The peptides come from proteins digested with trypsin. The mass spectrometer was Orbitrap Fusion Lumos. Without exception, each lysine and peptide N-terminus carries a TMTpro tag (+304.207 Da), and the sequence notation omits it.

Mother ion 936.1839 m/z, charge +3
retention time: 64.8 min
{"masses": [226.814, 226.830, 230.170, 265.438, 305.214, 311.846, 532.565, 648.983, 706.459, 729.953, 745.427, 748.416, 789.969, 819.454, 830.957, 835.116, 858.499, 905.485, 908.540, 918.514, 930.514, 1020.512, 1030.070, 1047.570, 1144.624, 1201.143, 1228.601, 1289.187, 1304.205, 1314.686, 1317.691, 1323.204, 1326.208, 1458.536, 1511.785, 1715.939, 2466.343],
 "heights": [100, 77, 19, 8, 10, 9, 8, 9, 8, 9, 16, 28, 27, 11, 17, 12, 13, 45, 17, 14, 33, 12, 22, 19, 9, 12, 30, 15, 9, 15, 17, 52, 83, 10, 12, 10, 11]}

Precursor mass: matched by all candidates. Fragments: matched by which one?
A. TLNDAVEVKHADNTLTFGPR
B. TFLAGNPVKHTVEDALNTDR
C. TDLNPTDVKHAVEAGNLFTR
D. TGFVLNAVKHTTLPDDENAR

Best fit: A
Number of matched b and y ions: 12 for A, 1 for B, 3 for C and 1 for D.

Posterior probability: 99%
Annotated peaks: 305.21 [tag ion] | 748.42 [b4] | 789.97 [b9²⁺] | 819.45 [b5] | 830.96 [y12²⁺] | 858.50 [b10²⁺] | 905.49 [y8] | 918.51 [b6] | 930.51 [prec-NH3³⁺] | 1020.51 [y9] | 1030.07 [y16²⁺] | 1047.57 [b7] | 1201.14 [y19²⁺] | 1228.60 [y11]